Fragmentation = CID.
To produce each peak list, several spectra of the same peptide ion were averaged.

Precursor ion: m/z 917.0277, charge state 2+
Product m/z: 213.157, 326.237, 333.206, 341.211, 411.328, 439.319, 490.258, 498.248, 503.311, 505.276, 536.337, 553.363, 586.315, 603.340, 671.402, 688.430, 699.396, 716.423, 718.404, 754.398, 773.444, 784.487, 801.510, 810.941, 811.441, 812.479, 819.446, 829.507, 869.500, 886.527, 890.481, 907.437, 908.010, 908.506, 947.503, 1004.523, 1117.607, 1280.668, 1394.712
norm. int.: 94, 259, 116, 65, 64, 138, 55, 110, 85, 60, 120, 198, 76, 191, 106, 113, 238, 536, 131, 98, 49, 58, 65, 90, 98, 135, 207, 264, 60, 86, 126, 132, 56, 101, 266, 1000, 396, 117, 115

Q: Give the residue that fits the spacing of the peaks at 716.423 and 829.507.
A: The spacing comes out at 113.084. That corresponds to leucine or isoleucine (L/I), residue mass 113.084.

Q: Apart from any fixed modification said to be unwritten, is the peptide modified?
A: The answer is no.

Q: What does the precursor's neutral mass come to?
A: 1832.041 Da, obtained as 2 × (m/z − 1.00728).

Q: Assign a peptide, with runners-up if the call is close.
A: VLLLNYIGGATNTGIVSK [99%]

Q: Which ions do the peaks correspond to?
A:
- b2+, 213.16
- b3+, 326.24
- y3+, 333.21
- LLN internal, 341.21
- a4+, 411.33
- b4+, 439.32
- y5+, 503.31
- b5-NH3+, 536.34
- b5+, 553.36
- a6+, 688.43
- b6-NH3+, 699.40
- b6+, 716.42
- y7+, 718.40
- y15++, 754.40
- a7+, 801.51
- y16++, 810.94
- y16++ isotope, 811.44
- b7-NH3+, 812.48
- y8+, 819.45
- b7+, 829.51
- b8-NH3+, 869.50
- b8+, 886.53
- y9+, 890.48
- prec-H2O++, 908.01
- prec-NH3++, 908.51
- y10+, 947.50
- y11+, 1004.52
- y12+, 1117.61
- y13+, 1280.67
- y14+, 1394.71

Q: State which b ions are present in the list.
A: b2, b3, b4, b5, b6, b7 and b8.